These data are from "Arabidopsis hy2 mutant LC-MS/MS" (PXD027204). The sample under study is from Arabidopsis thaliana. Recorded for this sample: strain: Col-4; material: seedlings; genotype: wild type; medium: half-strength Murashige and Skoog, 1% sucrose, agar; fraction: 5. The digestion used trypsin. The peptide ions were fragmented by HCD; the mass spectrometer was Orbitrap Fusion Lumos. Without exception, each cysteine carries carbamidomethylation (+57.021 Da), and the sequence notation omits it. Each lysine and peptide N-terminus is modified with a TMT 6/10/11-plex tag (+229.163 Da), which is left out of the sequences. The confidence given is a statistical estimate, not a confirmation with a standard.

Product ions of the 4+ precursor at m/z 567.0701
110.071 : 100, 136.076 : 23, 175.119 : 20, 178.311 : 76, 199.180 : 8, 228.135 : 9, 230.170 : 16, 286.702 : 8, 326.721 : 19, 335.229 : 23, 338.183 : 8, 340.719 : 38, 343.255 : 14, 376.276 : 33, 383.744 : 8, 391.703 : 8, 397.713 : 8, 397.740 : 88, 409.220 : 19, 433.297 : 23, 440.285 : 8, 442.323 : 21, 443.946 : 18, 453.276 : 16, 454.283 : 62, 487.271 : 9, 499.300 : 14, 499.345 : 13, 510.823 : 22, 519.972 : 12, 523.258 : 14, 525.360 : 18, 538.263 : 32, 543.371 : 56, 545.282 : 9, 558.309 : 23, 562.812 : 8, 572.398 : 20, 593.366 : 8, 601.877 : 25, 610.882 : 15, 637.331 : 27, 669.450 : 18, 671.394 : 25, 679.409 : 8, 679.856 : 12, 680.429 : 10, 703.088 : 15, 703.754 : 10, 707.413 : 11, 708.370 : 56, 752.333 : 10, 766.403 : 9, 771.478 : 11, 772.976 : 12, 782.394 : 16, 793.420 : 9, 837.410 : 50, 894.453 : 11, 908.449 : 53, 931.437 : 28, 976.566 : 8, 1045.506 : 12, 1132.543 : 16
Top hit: LVTHNLLISHAEAVEAYR (99%)
Molecular formula: C99[13C]4H166N27[15N]O29
Calculated monoisotopic mass: 2264.2480 Da
Precursor error: +1.4 ppm
Backbone bonds with an ion: 17 of 17
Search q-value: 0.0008
Neutral mass: 2264.251 Da
Residues the ladder does not order: none
Assignments: 110.071 imm H, 397.740 b5++, 454.283 b6++, 708.370 y6+, 543.371 b3+, 908.449 y8+, 837.410 y7+, 340.719 b4++, 538.263 y4+, 637.331 y5+, 601.877 b9-H2O++, 136.076 imm Y, 510.823 b7++, 442.323 b2+, 175.119 y1+, 409.220 y3+, 525.360 b3-H2O+, 230.170 cleaved tag, 1132.543 y10+, 453.276 b10+++, 610.882 b9++, 523.258 y9++, 343.255 b1+, 519.972 b12+++, 679.856 y12++, 1045.506 y9+, 680.429 b4+, 793.420 y14++, 228.135 internal-NL, 338.183 y2+, 562.812 precursor-NH3++++, 679.409 b10++